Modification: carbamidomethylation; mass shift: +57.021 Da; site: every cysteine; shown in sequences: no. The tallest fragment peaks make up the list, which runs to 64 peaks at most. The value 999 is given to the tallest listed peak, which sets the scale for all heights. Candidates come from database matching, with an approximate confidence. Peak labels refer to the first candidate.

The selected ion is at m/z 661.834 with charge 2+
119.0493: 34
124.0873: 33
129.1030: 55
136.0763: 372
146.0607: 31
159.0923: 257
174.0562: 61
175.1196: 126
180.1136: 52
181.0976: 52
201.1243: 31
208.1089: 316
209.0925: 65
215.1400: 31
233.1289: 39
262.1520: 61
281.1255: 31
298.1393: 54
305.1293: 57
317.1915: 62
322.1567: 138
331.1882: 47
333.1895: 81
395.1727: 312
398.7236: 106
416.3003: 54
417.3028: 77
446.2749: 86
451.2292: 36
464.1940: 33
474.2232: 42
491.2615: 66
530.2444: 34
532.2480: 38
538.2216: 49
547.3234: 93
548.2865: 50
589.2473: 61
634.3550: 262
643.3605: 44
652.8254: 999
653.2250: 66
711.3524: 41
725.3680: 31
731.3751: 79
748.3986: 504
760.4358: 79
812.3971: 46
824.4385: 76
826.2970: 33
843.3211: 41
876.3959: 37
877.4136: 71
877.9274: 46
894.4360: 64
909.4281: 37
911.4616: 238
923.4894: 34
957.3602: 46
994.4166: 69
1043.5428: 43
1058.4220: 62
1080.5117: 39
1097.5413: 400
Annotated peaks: y1 = 175.12; y2 = 262.15; y3 = 333.19; y4 = 446.27; y5 = 547.32; y6 = 634.36; y7 = 748.40; y8 = 911.46; y9 = 1097.54; y7-NH3 = 731.38; y8-NH3 = 894.44; y9-NH3 = 1080.51; b2-H2O = 208.11; b2-NH3 = 209.09; b3-NH3 = 395.17; p-H2O++ = 652.83; TL internal = 215.14; WYN internal = 464.19; imm Y = 136.08; imm W = 159.09
Possible identities:
- QPWYNSTLASR, very strong, 99%
Modified residues: none
Formula: C59H87N17O18
Theoretical neutral mass: 1321.6415 Da
Intensity explained: 66%
From protein: E3 ubiquitin-protein ligase COP1 (COP1, Q8NHY2)
Species: Homo sapiens
Precursor neutral mass: 1321.653 Da
Residues the ladder does not order: Q1-P2

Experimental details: The sample analysed here came from Homo sapiens. Digest: trypsin. Precursors were fragmented using HCD.